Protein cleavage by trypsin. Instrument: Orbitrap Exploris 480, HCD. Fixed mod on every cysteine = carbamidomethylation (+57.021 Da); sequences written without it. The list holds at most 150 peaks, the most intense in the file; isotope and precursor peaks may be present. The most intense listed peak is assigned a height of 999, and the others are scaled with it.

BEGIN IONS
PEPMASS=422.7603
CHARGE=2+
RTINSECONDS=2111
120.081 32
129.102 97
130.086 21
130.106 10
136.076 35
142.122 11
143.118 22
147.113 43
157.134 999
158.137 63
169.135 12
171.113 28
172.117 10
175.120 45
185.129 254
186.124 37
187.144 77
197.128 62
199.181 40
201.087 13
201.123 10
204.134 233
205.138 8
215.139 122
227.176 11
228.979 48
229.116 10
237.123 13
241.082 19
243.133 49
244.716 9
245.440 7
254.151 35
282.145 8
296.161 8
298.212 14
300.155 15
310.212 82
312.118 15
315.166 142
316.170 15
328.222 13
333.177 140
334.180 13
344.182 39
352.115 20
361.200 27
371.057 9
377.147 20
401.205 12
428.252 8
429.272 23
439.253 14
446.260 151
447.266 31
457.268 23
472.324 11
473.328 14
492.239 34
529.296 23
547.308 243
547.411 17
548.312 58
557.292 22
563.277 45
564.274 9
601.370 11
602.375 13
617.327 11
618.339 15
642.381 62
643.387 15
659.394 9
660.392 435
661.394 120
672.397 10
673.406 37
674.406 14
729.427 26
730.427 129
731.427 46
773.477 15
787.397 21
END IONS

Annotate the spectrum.
147.113 y1 +K, 204.134 y2 +G, 333.177 y3 +E, 446.260 y4 +L, 547.308 y5 +T, 660.392 y6 +L, 773.477 y7 +I, 185.129 b2 +AI, 298.212 b3 +L, 129.102 y1-H2O, 130.086 y1-NH3, 186.124 y2-H2O, 315.166 y3-H2O, 428.252 y4-H2O, 529.296 y5-H2O, 642.381 y6-H2O, 157.134 a2, 187.144 LT-CO internal, 197.128 LT-H2O internal, 199.181 IL-CO internal, 215.139 LT internal, 227.176 IL internal, 243.133 LE internal, 282.145 LEG-H2O internal, 300.155 LEG internal, 310.212 ILT-H2O internal, 328.222 ILT internal, 344.182 TLE internal, 401.205 TLEG internal, 457.268 LTLE internal, 130.106 y1-H2O 13C, 158.137 a2 13C, 205.138 y2 13C, 316.170 y3-H2O 13C, 334.180 y3 13C, 447.266 y4 13C, 548.312 y5 13C, 643.387 y6-H2O 13C, 661.394 y6 13C

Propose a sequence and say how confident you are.
AILTLEGK (confidence 99%)

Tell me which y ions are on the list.
y1, y2, y3, y4, y5, y6 and y7.

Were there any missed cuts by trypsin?
No missed cleavages.